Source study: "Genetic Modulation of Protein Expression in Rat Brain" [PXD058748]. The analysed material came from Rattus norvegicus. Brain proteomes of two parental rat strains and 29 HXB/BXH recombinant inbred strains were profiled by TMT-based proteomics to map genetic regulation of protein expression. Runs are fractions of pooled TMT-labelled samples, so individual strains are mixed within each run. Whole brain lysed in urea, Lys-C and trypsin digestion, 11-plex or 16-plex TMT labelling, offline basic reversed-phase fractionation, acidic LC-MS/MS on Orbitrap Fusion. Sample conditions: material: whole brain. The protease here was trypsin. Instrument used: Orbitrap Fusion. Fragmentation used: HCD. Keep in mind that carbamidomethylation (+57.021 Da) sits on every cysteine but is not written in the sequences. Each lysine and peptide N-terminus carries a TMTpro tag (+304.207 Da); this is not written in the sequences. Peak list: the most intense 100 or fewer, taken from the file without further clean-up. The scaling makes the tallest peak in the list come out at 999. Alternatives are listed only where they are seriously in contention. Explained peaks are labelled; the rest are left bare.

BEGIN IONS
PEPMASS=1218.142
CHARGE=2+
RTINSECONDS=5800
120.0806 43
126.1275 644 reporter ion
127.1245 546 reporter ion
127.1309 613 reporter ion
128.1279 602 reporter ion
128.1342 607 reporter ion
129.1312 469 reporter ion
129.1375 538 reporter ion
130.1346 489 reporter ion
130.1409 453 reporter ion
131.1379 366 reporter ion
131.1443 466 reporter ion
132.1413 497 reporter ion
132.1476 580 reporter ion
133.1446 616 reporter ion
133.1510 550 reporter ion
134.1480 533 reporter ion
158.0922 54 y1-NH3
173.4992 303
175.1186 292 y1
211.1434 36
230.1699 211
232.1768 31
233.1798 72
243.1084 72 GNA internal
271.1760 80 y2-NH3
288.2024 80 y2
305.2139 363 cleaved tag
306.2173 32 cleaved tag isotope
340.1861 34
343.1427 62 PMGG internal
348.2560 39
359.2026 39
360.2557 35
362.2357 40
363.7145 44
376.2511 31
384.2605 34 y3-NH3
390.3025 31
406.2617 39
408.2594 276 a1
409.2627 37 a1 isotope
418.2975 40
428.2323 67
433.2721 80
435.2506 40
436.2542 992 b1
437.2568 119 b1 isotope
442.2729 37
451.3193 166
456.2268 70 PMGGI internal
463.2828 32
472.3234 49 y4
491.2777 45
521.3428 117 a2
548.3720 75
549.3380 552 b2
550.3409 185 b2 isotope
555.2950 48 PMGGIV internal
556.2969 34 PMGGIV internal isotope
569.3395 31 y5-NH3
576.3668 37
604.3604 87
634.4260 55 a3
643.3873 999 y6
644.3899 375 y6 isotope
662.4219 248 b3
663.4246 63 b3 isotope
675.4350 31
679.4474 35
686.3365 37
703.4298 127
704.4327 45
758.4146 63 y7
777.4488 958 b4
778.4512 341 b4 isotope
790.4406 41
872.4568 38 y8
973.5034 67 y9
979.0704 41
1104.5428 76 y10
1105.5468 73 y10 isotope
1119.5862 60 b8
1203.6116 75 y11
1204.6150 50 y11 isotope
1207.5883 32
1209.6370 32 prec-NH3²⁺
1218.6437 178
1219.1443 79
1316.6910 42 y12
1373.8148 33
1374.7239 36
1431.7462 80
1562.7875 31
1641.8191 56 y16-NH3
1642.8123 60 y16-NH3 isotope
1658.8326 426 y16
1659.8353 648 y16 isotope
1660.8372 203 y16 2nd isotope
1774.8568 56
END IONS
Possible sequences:
* MLLDPMGGIVMTNDGNAILR | confident, 99%
PTMs: only the fixed ones
Elemental formula: C98[13C]7H180N26[15N]2O31S3
Explained intensity: 87%
Bonds covered: 14 of 19
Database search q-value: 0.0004